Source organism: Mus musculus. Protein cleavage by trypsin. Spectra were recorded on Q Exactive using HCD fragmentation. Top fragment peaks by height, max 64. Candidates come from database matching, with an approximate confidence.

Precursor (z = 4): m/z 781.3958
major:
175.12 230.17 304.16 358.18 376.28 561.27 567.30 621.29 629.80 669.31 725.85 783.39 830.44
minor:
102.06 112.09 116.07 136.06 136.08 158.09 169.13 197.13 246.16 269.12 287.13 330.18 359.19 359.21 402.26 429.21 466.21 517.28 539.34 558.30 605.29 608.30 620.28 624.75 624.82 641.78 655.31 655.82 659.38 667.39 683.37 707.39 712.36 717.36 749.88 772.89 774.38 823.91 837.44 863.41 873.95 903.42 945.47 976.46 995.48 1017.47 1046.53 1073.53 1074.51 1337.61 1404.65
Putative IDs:
1. [TMT6plex]-ESDRYPSGSEIPVVEDEEK[TMT6plex]VDER 99%
Mods: a TMT 6/10/11-plex tag on the N-terminus and a TMT 6/10/11-plex tag on K19
Molecular formula: C127[13C]8H214N32[15N]2O50
Theoretical neutral mass: 3121.5457 Da
Precursor mass error: +2.7 ppm
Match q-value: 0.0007
Species: Mus musculus
Measured neutral mass: 3121.554 Da
Peak assignments: 304.16 y2+; 669.31 b10++; 175.12 y1+; 230.17 whole tag; 725.85 b11++; 567.30 y7++; 561.27 b3+; 823.91 b13++; 197.13 int. PV; 774.38 b12++; 112.09 immonium R-NH3; 359.19 b4++; 169.13 int. PV-CO; 1337.61 b10+; 287.13 y2-NH3+; 995.48 b16++; 863.41 b5-NH3+; 558.30 y12+++; 624.82 y8++; 158.09 y1-NH3+; 102.06 immonium E; 136.08 immonium Y; 359.21 b1+; 1073.53 y17++; 717.36 b4+